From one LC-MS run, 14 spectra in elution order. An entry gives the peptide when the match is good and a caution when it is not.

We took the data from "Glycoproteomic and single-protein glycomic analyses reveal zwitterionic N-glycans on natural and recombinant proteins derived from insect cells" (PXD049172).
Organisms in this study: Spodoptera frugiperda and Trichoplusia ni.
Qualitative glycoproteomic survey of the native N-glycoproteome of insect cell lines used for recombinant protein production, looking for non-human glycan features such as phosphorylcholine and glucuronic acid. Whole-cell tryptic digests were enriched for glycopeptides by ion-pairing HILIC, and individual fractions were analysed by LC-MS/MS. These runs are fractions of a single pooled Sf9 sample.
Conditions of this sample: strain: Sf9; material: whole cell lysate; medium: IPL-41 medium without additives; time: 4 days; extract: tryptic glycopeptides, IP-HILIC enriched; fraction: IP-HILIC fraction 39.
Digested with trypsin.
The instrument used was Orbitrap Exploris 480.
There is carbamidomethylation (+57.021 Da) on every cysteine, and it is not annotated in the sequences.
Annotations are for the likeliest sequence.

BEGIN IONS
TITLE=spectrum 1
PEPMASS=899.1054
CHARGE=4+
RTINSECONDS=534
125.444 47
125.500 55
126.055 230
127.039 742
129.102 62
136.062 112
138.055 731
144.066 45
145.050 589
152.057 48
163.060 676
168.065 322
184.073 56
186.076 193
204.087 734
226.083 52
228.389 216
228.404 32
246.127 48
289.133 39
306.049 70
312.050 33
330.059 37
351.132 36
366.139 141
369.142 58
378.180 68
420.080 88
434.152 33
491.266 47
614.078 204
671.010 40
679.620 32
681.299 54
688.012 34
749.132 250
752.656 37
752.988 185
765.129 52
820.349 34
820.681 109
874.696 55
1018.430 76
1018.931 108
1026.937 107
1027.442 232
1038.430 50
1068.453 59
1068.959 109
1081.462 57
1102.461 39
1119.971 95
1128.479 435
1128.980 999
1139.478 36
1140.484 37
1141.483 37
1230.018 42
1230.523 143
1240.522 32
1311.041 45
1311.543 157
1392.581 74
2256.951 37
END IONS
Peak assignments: -
Peptide call: no confident match

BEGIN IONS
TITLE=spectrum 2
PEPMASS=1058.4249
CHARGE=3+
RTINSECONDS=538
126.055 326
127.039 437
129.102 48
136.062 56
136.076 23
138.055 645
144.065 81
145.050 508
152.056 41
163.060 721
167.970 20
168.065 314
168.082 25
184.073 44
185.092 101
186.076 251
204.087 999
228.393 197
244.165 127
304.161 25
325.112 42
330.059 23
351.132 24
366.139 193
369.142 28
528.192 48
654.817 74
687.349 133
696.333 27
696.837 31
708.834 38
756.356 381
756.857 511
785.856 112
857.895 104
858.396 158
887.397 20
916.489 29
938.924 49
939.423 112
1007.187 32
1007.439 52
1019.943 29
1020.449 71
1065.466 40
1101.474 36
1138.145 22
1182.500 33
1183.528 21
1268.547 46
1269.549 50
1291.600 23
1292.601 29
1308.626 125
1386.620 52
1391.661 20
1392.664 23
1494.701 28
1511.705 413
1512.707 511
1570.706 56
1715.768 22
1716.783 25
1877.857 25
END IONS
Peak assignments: y1-H2O 129.10, immonium Y 136.08, ox HexNAc fragment 138.06, ox HexNAc fragment 144.07, ox HexNAc-2H2O 168.07, ox HexNAc-H2O 186.08, ox HexNAc 204.09, y2 244.17, ox HexHexNAc 366.14, ox Hex2HexNAc 528.19, Y0^2+ 654.82, y6 687.35, Y1^2+ 756.36, Y1^2+ 13C 756.86, Y2^2+ 857.90, Y2^2+ 13C 858.40, y8 916.49, Y3^2+ 938.92, Y4^2+ 1019.94, b9 1065.47, Y0 1308.63, Y1 1511.71, Y1 13C 1512.71
Peptide call: YN[Glycan:HexNAc2Hex9]DTKPCSVPK, fairly confident
Monoisotopic mass: 3172.2521 Da

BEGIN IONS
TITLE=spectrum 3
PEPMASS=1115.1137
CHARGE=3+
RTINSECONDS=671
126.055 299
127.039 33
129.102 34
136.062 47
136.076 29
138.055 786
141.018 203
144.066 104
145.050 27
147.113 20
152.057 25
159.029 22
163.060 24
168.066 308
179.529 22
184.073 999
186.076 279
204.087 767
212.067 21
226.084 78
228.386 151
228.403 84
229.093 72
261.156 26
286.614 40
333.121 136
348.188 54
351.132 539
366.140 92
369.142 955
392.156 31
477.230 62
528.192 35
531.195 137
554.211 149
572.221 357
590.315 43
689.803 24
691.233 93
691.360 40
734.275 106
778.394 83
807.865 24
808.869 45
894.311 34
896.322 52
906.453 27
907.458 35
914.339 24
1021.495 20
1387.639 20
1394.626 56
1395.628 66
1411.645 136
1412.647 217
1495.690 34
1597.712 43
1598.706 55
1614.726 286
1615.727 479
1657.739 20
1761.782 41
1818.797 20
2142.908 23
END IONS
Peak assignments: y1-H2O 129.10, immonium Y 136.08, ox HexNAc fragment 138.06, ox HexNAc fragment 144.07, y1 147.11, ox HexNAc-2H2O 168.07, ox HexNAc-H2O 186.08, ox HexNAc 204.09, b2-NH3 212.07, b2 229.09, y2 261.16, y3 348.19, ox HexHexNAc 366.14, b3 392.16, y4 477.23, ox Hex2HexNAc 528.19, y5 590.32, y6 691.36, y7 778.39, Y1^2+ 807.87, y8 906.45, y8 13C 907.46, Y0 1411.65, Y0 13C 1412.65, Y1 1614.73, Y1 13C 1615.73
Peptide call: NNYN[Glycan:HexNAc4Hex6Fuc1]QSTLESNK selected as M+1, fairly confident
Monoisotopic mass: 3341.3299 Da | Source protein: V-type proton ATPase subunit a (LOC118268468, A0A9R0F6C3) | Residues: 497-508

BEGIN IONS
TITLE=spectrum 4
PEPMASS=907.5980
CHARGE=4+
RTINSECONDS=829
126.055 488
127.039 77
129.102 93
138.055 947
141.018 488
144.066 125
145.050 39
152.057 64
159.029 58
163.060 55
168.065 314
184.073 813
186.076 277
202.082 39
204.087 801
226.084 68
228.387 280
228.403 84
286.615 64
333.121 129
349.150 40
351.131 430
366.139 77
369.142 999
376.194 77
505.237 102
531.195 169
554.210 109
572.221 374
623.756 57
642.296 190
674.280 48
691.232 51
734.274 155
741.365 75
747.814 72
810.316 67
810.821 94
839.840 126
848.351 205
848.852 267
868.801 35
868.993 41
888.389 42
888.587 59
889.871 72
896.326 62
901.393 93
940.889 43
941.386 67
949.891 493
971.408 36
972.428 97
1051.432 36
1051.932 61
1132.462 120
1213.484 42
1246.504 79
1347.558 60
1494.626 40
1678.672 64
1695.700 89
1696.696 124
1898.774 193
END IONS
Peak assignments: ox HexNAc fragment 138.06, ox HexNAc fragment 144.07, ox HexNAc-2H2O 168.07, b2-H2O 184.07, ox HexNAc-H2O 186.08, b2 202.08, ox HexNAc 204.09, b3 349.15, ox HexHexNAc 366.14, y3 376.19, y4 505.24, y10^2+ 623.76, y5 642.30, y11^2+ 674.28, y6 741.37, y12^2+ 747.81, Y0^2+ 848.35, Y0^2+ 13C 848.85, y7 901.39, Y1^2+ 949.89, y8 972.43, Y2^2+ 1051.43, Y2^2+ 13C 1051.93, y9 1132.46, Y4^2+ 1213.48, y10 1246.50, y11 1347.56, y12 1494.63, Y0 1695.70, Y0 13C 1696.70, Y1 1898.77
Peptide call: SN[Glycan:HexNAc4Hex6Fuc1]FTNCACVHENSR selected as M+1, fairly confident
Monoisotopic mass: 3625.3813 Da

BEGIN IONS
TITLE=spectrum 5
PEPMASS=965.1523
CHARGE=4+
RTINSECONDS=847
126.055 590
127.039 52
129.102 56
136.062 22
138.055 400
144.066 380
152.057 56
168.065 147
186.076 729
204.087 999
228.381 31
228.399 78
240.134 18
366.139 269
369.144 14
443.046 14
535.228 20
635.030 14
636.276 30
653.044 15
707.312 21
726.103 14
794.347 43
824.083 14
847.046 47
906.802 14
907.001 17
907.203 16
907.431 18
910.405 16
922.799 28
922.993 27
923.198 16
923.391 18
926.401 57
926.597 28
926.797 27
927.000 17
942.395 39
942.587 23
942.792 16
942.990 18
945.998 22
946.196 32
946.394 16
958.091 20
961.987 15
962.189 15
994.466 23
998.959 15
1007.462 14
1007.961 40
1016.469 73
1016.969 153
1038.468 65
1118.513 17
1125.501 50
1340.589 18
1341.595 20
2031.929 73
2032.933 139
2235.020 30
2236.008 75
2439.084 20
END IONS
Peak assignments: y1-H2O 129.10, ox HexNAc fragment 138.06, ox HexNAc fragment 144.07, ox HexNAc-2H2O 168.07, ox HexNAc-H2O 186.08, ox HexNAc 204.09, ox HexHexNAc 366.14, y4 535.23, y5 636.28, y6 707.31, y7 794.35, b9 907.43, b10 994.47, Y0^2+ 1016.47, Y0^2+ 13C 1016.97, y9 1038.47, y10 1125.50, y12 1340.59, y12 13C 1341.60, Y0 2031.93, Y0 13C 2032.93, Y1 2235.02, Y1 13C 2236.01
Peptide call: ITTSSTTSQSPFSATN[Glycan:HexNAc5Hex5]NCK, fairly confident
Monoisotopic mass: 3856.5825 Da | Source protein: SFRICE_016768 (SFRICE_016768, A0A2H1W3U9) | Residues: 62-80

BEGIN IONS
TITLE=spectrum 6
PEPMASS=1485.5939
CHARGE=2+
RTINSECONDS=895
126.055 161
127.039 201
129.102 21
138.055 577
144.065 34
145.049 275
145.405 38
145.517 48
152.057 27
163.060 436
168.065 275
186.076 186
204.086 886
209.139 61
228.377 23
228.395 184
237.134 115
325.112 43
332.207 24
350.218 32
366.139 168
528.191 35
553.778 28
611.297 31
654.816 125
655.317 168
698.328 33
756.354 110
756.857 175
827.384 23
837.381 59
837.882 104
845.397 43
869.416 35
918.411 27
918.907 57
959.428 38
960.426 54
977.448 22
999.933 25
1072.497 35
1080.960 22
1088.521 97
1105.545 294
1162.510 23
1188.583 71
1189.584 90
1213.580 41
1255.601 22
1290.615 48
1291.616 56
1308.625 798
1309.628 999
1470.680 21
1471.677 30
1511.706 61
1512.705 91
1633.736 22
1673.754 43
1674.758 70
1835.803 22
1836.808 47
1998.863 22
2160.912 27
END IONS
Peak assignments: y1-H2O 129.10, ox HexNAc fragment 138.06, ox HexNAc fragment 144.07, ox HexNAc-2H2O 168.07, ox HexNAc-H2O 186.08, ox HexNAc 204.09, a2 209.14, b2 237.13, b3-H2O 332.21, b3 350.22, ox HexHexNAc 366.14, ox Hex2HexNAc 528.19, b5 611.30, Y1^2+ 654.82, Y1^2+ 13C 655.32, b6 698.33, Y2^2+ 756.35, Y2^2+ 13C 756.86, b7-H2O 827.38, Y3^2+ 837.38, Y3^2+ 13C 837.88, b7 845.40, y7 869.42, Y4^2+ 918.41, Y4^2+ 13C 918.91, Y0 1105.55, Y1 1308.63, Y1 13C 1309.63, Y2 1511.71, Y2 13C 1512.71, Y3 1673.75, Y3 13C 1674.76, Y4 1835.80, Y4 13C 1836.81
Peptide call: HVICTSFN[Glycan:HexNAc2Hex9]K, fairly confident
Monoisotopic mass: 2969.1728 Da

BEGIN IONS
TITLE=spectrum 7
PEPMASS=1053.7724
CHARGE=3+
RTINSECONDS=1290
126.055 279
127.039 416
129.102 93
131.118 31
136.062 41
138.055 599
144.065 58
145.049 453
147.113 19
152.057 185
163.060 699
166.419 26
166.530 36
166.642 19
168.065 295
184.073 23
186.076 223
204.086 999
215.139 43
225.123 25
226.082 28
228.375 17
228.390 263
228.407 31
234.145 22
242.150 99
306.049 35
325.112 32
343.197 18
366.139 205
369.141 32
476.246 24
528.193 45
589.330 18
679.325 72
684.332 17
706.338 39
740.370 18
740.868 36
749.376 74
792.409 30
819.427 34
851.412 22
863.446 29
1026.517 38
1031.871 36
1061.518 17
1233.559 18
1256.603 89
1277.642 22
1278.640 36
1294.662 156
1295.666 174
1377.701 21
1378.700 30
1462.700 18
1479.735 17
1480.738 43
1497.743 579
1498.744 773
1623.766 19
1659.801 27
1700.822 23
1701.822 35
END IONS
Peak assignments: y1-H2O 129.10, ox HexNAc fragment 138.06, ox HexNAc fragment 144.07, y1 147.11, ox HexNAc-2H2O 168.07, ox HexNAc-H2O 186.08, ox HexNAc 204.09, b2-NH3 225.12, y2 234.15, b2 242.15, b3 343.20, ox HexHexNAc 366.14, y5 476.25, ox Hex2HexNAc 528.19, y6 589.33, b6 706.34, Y1^2+ 749.38, b7 819.43, b10 1061.52, Y0 1294.66, Y0 13C 1295.67, Y1 1497.74, Y1 13C 1498.74, Y2 1700.82, Y2 13C 1701.82
Peptide call: IQTEYAIGN[Glycan:HexNAc2Hex9]ASK, fairly confident
Monoisotopic mass: 3158.2906 Da

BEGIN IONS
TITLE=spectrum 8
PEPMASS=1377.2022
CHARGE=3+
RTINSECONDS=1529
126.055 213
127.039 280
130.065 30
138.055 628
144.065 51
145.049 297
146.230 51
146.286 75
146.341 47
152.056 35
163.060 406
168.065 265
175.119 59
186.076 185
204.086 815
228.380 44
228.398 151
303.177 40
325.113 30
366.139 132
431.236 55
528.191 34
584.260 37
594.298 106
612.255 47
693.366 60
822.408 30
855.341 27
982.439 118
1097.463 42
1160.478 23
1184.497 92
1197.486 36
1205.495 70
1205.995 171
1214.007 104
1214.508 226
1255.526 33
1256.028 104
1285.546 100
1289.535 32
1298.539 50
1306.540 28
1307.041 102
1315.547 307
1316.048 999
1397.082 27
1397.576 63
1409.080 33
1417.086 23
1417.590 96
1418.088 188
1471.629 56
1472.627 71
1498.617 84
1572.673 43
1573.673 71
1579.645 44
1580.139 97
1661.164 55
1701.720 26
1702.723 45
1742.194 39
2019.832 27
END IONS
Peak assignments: ox HexNAc fragment 138.06, ox HexNAc fragment 144.07, ox HexNAc-2H2O 168.07, y1 175.12, ox HexNAc-H2O 186.08, ox HexNAc 204.09, y2 303.18, ox HexHexNAc 366.14, y3 431.24, ox Hex2HexNAc 528.19, a5 584.26, y4 594.30, b5 612.26, y5 693.37, y6 822.41, b7 855.34, y7 982.44, y8 1097.46, y9 1184.50, Y0^2+ 1214.01, Y0^2+ 13C 1214.51, y10 1285.55, Y1^2+ 1315.55, Y2^2+ 1417.09, y11 1471.63, y11 13C 1472.63, y12 1572.67, y12 13C 1573.67, y13 1701.72, y13 13C 1702.72
Peptide call: VCTNHN[Glycan:HexNAc2Hex8]ETWTSDCEVYQQR, fairly confident
Monoisotopic mass: 4128.5829 Da

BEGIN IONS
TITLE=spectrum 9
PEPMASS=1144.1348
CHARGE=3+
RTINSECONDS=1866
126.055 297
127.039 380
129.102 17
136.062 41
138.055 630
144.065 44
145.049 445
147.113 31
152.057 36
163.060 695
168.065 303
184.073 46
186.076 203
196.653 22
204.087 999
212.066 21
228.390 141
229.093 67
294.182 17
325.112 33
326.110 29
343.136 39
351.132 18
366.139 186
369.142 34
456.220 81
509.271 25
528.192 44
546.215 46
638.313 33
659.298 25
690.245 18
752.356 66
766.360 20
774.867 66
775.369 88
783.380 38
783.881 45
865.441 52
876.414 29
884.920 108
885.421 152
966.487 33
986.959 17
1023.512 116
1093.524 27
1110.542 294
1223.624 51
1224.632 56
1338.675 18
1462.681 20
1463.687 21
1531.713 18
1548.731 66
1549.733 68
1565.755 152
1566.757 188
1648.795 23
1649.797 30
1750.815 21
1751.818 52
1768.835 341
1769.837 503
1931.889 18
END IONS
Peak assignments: y1-H2O 129.10, ox HexNAc fragment 138.06, ox HexNAc fragment 144.07, y1 147.11, ox HexNAc-2H2O 168.07, ox HexNAc-H2O 186.08, ox HexNAc 204.09, b2-NH3 212.07, b2 229.09, y2 294.18, b3-NH3 326.11, b3 343.14, ox HexHexNAc 366.14, b4 456.22, y4 509.27, ox Hex2HexNAc 528.19, y5 638.31, y6 752.36, Y0^2+ 783.38, Y0^2+ 13C 783.88, y7 865.44, Y1^2+ 884.92, Y1^2+ 13C 885.42, y8 966.49, y9 1023.51, y10-NH3 1093.52, y10 1110.54, y11 1223.62, y11 13C 1224.63, Y0 1565.76, Y0 13C 1566.76, Y1 1768.84, Y1 13C 1769.84
Peptide call: NNN[Glycan:HexNAc2Hex9]ISGTLNENTFK, fairly confident
Monoisotopic mass: 3429.3823 Da | Source protein: SFRICE_040026 (SFRICE_040026, A0A2H1WNK9) | Residues: 350-363

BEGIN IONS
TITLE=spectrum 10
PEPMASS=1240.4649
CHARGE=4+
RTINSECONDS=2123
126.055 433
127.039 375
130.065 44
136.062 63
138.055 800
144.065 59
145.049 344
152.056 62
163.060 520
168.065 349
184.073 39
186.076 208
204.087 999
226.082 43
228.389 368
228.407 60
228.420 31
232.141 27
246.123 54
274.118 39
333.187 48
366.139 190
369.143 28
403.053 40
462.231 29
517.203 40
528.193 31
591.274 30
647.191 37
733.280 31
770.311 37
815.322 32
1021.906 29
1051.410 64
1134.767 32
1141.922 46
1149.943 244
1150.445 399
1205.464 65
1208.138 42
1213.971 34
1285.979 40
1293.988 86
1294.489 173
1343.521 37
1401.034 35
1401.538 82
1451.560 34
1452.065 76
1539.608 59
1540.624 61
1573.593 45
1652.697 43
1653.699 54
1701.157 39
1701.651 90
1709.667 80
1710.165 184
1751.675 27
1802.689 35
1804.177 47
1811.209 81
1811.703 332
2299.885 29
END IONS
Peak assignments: ox HexNAc fragment 138.06, ox HexNAc fragment 144.07, ox HexNAc-2H2O 168.07, ox HexNAc-H2O 186.08, ox HexNAc 204.09, y2 232.14, a2 246.12, b2 274.12, y3 333.19, ox HexHexNAc 366.14, y4 462.23, b4 517.20, ox Hex2HexNAc 528.19, y5 591.27, internal-PCNCD 647.19, b6 733.28, y13^2+ 770.31, b7-NH3 815.32, y9 1051.41, y19^2+ 1149.94, y19^2+ 13C 1150.45, y20-NH3^2+ 1205.46, y20^2+ 1213.97, y21^2+ 1293.99, y21^2+ 13C 1294.49, y22^2+ 1343.52, y23^2+ 1401.03, y23^2+ 13C 1401.54, y24^2+ 1451.56, y24^2+ 13C 1452.07, y13 1539.61, y13 13C 1540.62, y14 1652.70, y14 13C 1653.70, Y0^2+ 1709.67, Y0^2+ 13C 1710.17, Y1^2+ 1811.21, Y1^2+ 13C 1811.70
Peptide call: SWN[Glycan:HexNAc2Hex7]ETDVCQPCNCDLHYSTGNCEEETGR, fairly confident
Monoisotopic mass: 4957.8312 Da

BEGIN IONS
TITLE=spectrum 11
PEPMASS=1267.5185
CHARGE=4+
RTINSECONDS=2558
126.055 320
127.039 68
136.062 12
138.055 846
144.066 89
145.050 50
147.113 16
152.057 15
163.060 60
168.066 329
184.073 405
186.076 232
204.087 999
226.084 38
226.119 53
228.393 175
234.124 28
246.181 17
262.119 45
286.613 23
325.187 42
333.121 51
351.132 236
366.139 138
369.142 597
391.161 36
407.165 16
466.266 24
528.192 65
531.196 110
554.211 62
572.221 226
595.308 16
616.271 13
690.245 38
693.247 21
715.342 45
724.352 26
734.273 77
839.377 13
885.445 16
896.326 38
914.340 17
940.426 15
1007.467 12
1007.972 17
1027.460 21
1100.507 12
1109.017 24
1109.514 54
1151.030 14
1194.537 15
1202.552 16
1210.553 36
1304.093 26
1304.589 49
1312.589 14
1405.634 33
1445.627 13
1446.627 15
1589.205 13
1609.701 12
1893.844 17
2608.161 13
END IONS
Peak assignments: ox HexNAc fragment 138.06, ox HexNAc fragment 144.07, y1 147.11, ox HexNAc-2H2O 168.07, ox HexNAc-H2O 186.08, ox HexNAc 204.09, internal-PQ 226.12, a2 234.12, y2 246.18, b2 262.12, internal-PQV 325.19, ox HexHexNAc 366.14, b3 391.16, y4 466.27, ox Hex2HexNAc 528.19, y5 595.31, b5 616.27, b6 715.34, y6 724.35, y7 839.38, b8 885.45, y8 940.43, y18^2+ 1007.47, y18^2+ 13C 1007.97, y9 1027.46, Y0^2+ 1202.55, Y1^2+ 1304.09, Y1^2+ 13C 1304.59
Peptide call: NFEPQVGLNYTNSTDEEGYVK carrying about 2661 Da of N-glycan of unsettled composition, taking the precursor as the M+2 isotope peak, fairly confident

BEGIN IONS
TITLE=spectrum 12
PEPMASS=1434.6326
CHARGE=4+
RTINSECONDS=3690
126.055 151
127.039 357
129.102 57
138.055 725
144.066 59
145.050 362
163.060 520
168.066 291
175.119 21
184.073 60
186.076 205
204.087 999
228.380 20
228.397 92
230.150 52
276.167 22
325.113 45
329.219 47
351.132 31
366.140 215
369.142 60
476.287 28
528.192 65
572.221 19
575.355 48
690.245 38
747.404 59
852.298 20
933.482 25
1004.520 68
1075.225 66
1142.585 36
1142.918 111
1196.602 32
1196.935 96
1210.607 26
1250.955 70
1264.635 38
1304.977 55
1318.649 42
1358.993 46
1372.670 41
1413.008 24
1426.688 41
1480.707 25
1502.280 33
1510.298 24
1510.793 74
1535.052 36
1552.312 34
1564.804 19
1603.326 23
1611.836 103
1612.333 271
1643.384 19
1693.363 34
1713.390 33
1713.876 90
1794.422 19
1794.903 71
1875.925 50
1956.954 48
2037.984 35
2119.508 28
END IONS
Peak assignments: ox HexNAc fragment 138.06, ox HexNAc fragment 144.07, ox HexNAc-2H2O 168.07, y1 175.12, ox HexNAc-H2O 186.08, ox HexNAc 204.09, b2 230.15, y2 276.17, b3 329.22, ox HexHexNAc 366.14, b4 476.29, ox Hex2HexNAc 528.19, b5 575.36, b7 747.40, b8 933.48, b9 1004.52, Y1^2+ 1510.30, Y1^2+ 13C 1510.79, Y2^2+ 1611.84, Y2^2+ 13C 1612.33
Peptide call: TKVFVGDWAPEILQNKTESALNVTR plus an N-glycan near 2919 Da; its composition is open, fairly confident

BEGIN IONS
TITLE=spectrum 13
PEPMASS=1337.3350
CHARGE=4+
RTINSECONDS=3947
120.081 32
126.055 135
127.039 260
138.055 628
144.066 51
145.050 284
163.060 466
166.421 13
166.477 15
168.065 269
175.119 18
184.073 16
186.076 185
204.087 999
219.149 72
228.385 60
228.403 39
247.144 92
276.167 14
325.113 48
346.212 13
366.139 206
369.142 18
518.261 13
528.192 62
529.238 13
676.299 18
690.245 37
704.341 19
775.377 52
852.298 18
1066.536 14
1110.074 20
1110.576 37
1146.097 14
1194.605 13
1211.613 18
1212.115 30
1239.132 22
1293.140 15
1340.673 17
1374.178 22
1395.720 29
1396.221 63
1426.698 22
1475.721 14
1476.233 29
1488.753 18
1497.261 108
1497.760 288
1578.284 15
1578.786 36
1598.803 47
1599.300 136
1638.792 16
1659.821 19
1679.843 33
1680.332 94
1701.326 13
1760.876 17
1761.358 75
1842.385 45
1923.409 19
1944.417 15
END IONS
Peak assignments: immonium F 120.08, ox HexNAc fragment 138.06, ox HexNAc fragment 144.07, ox HexNAc-2H2O 168.07, y1 175.12, ox HexNAc-H2O 186.08, ox HexNAc 204.09, a2 219.15, b2 247.14, y2 276.17, b3 346.21, ox HexHexNAc 366.14, b5 518.26, ox Hex2HexNAc 528.19, b6 704.34, b7 775.38, Y1^2+ 1395.72, Y1^2+ 13C 1396.22, Y2^2+ 1497.26, Y2^2+ 13C 1497.76, Y3^2+ 1578.28, Y3^2+ 13C 1578.79
Peptide call: VFVGDWAPEILQNKTESALNVTR carrying about 2758 Da of N-glycan of unsettled composition, taking the precursor as the M+1 isotope peak, fairly confident

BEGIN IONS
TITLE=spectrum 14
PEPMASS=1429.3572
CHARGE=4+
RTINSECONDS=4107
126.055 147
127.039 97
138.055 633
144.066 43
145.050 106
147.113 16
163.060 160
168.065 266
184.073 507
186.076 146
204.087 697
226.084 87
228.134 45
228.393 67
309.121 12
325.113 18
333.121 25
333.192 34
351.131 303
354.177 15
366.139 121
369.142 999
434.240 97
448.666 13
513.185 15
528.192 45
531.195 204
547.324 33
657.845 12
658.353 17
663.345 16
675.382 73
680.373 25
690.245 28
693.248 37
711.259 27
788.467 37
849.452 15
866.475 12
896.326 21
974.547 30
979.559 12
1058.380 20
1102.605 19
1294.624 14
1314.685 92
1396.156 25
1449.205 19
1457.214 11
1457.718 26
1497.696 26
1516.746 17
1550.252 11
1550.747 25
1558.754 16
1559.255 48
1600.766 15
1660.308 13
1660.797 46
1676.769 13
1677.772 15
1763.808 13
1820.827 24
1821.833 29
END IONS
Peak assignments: ox HexNAc fragment 138.06, ox HexNAc fragment 144.07, y1 147.11, ox HexNAc-2H2O 168.07, ox HexNAc-H2O 186.08, ox HexNAc 204.09, b2 228.13, y2 333.19, internal-PANA 354.18, ox HexHexNAc 366.14, y3 434.24, ox Hex2HexNAc 528.19, y4 547.32, y10^2+ 657.85, y5-NH3 658.35, b7-NH3 663.35, y5 675.38, b7 680.37, y6 788.47, b9-NH3 849.45, b9 866.48, y7 974.55, b10 979.56, y8 1102.61, y10 1314.69, Y0^2+ 1457.21, Y0^2+ 13C 1457.72, y12 1516.75, Y1^2+ 1558.75, Y1^2+ 13C 1559.26, Y2^2+ 1660.31, Y2^2+ 13C 1660.80, y13 1676.77, y13 13C 1677.77, y14 1763.81, y15 1820.83, y15 13C 1821.83
Peptide call: LNVPANASVLNGSCSDPDQWIQITWK, glycosylated (about 2799 Da of glycan, composition uncertain), taking the precursor as the M+2 isotope peak, fairly confident